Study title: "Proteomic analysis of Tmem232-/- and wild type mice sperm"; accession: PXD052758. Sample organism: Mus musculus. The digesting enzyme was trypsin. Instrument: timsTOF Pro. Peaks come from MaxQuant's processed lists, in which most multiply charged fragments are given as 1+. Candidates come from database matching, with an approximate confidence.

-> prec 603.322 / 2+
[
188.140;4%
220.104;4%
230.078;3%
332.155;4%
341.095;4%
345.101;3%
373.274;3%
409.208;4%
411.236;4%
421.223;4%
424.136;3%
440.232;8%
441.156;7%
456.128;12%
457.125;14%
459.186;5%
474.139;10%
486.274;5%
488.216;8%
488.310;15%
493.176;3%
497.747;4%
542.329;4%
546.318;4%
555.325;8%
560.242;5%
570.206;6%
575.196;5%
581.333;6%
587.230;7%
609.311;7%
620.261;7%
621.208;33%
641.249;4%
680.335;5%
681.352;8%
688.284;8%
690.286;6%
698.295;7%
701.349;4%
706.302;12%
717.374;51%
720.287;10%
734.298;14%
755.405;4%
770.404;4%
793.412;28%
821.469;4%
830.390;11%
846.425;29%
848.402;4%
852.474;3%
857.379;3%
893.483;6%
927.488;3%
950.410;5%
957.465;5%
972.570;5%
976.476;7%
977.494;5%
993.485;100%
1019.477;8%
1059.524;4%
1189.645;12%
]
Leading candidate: IVFENDDIIK
Confidence in the match: very strong
Modified residues: none; Theoretical neutral mass: 1204.6340 Da; Cleavages seen: 6 of 9; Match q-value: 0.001; Organism: Mus musculus
Peak identities: 345.101 = internal NDD | 373.274 = y3 | 488.310 = y4 | 717.374 = y6 | 846.425 = y7 | 976.476 = y8-NH3 | 993.485 = y8 | 1059.524 = b9